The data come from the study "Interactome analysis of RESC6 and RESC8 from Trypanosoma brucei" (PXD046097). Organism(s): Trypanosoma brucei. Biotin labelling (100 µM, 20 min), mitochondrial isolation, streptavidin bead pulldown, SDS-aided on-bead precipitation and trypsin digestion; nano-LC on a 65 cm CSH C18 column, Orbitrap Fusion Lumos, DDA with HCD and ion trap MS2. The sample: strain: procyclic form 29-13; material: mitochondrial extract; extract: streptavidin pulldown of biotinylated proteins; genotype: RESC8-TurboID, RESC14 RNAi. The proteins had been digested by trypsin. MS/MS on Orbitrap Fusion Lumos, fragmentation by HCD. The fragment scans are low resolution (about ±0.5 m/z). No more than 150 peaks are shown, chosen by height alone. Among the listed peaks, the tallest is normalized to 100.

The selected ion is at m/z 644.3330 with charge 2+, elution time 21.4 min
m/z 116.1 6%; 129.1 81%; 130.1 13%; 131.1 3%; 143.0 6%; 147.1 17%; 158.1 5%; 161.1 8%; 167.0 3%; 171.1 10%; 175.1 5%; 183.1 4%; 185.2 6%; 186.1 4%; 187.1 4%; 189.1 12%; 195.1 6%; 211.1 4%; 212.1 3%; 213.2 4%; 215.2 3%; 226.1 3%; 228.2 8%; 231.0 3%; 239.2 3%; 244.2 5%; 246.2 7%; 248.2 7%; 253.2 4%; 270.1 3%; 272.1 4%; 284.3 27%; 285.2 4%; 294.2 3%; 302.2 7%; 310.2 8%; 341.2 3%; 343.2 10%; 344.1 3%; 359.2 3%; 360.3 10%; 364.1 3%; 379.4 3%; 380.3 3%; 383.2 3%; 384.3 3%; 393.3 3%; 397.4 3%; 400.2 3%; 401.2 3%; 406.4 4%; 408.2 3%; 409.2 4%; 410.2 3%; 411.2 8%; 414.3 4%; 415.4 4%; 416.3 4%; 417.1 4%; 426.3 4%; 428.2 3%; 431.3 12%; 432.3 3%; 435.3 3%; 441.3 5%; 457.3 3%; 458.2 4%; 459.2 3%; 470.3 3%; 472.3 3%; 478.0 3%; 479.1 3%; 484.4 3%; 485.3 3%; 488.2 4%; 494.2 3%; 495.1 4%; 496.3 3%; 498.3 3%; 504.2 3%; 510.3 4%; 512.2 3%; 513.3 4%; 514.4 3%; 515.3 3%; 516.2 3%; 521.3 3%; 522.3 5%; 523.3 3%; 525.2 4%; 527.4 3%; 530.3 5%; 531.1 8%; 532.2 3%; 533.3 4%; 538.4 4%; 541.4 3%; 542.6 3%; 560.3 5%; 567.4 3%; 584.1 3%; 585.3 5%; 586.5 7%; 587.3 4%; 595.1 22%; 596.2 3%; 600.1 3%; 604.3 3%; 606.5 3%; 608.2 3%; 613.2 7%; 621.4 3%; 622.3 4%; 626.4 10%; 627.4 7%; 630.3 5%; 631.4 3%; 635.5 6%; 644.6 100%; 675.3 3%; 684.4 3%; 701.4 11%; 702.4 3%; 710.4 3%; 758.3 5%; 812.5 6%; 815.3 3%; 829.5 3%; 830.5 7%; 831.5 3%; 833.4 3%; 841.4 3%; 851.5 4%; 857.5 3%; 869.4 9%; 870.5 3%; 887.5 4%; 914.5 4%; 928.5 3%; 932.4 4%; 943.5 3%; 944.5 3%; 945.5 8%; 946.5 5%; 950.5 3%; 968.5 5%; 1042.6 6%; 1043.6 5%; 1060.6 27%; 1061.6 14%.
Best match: VKDDEGNVANVK
Match confidence: 99%
Next best: none found
PTMs: none
Molecular formula: C53H90N16O21
Theoretical neutral mass: 1286.6466 Da
Precursor mass error: +3.7 ppm
Share of listed intensity explained: 32%
Taxon: Trypanosoma brucei
Residues the ladder does not order: G6-N7
Identified fragments:
- y1-H2O, 129.1
- y1, 147.1
- b2, 228.2
- y2, 246.2
- b3, 343.2
- y3, 360.3
- y4, 431.3
- y4 isotope, 432.3
- b4-NH3, 441.3
- y5, 530.3
- y10^2+, 531.1
- y11^2+, 595.1
- b6-H2O or y6-H2O, 626.4
- y7, 701.4
- y7 isotope, 702.4
- b7, 758.3
- y8-H2O, 812.5
- y8, 830.5
- y8 isotope, 831.5
- b8, 857.5
- y9, 945.5
- y9 isotope, 946.5
- y10, 1060.6
- y10 isotope, 1061.6